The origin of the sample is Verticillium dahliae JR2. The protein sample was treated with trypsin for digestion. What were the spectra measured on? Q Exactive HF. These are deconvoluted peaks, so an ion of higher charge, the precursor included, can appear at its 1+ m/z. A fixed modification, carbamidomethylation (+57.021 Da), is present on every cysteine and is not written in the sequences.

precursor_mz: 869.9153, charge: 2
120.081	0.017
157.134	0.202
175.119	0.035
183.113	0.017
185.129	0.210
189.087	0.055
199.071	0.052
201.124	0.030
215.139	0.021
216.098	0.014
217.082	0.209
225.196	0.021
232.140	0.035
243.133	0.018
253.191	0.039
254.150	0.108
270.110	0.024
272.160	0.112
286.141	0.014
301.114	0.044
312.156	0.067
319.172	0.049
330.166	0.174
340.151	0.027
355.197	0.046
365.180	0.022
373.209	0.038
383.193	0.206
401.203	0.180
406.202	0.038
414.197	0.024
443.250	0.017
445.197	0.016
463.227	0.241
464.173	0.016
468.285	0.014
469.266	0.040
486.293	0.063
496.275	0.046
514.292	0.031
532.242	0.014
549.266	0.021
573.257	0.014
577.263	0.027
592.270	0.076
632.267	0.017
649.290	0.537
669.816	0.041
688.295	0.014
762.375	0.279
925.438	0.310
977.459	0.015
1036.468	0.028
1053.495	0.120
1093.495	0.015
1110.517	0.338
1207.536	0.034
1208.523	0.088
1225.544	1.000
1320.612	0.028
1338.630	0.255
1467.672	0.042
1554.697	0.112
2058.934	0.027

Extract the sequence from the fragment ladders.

A precursor at m/z 869.9153 with charge 2+ means a neutral mass of 1737.816 Da.

Series: y; read from: C-terminus; start: water plus a proton (19.018):
y1 175.119: +156.101 = R
y2 232.140: +57.021 = G
y3 319.172: +87.032 = S
y4 406.202: +87.030 = S
y5 463.227: +57.025 = G
y6 592.270: +129.043 = E
y7 649.290: +57.020 = G
y8 762.375: +113.085 = L/I
y9 925.438: +163.063 = Y
y10 1053.495: +128.057 = Q
y11 1110.517: +57.022 = G
y12 1225.544: +115.027 = a mass that would fit D
y13 1338.630: +113.086 = L/I
y14 1467.672: +129.042 = E
y15 1554.697: +87.025 = S
Remaining mass between the last y ion and MH+: 184.13 = a gap consistent with A + L/I

b ions read from the N-terminal end; the starting point is a proton (1.007):
b2 185.129: +184.122 = a gap consistent with A + L/I
b3 272.160: +87.031 = S
b4 401.203: +129.043 = E
b5 514.292: +113.089 = L/I
b? 977.459: +463.167 = a gap, not read here

Result: (184.122 Da)SEL(115.027 Da)GQYLGEGSSGR, incomplete where a mass is shown. L stands for leucine or isoleucine, which have the same mass.

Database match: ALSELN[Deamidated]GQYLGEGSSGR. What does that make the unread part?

184.122 = AL (calculated 184.121)
115.027 = N[Deamidated] (calculated 115.027)
Peptide mass: 1737.817 Da (calculated).

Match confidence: 0.99
Ion assignments:
ion	m/z
y(1)	175.119
y(2)	232.140
y(3)	319.172
y(4)	406.202
y(5)	463.227
y(6)	592.270
y(7)	649.290
y(8)	762.375
y(9)	925.438
y(10)	1053.495
y(11)	1110.517
y(12)	1225.544
y(13)	1338.630
y(13)^2	669.816
y(14)	1467.672
y(15)	1554.697
b(2)	185.129
b(3)	272.160
b(4)	401.203
b(5)	514.292
b(9)	977.459
y(7)-17	632.267
y(10)-17	1036.468
y(11)-17	1093.495
y(12)-18	1207.536
y(12)-17	1208.523
y(13)-18	1320.612
b(3)-18	254.150
b(4)-18	383.193
b(5)-18	496.275
a(2)	157.134
a(4)	373.209
a(5)	486.293
internal-LS-18	183.113
internal-SE-28	189.087
internal-SE-18	199.071
internal-LS	201.124
internal-EL-28	215.139
internal-SE	217.082
internal-EL	243.133
internal-LN[Deamidated]G	286.141
internal-N[Deamidated]GQ	301.114
internal-LSE-18	312.156
internal-LSE	330.166
internal-LN[Deamidated]GQ	414.197
internal-LSEL	443.250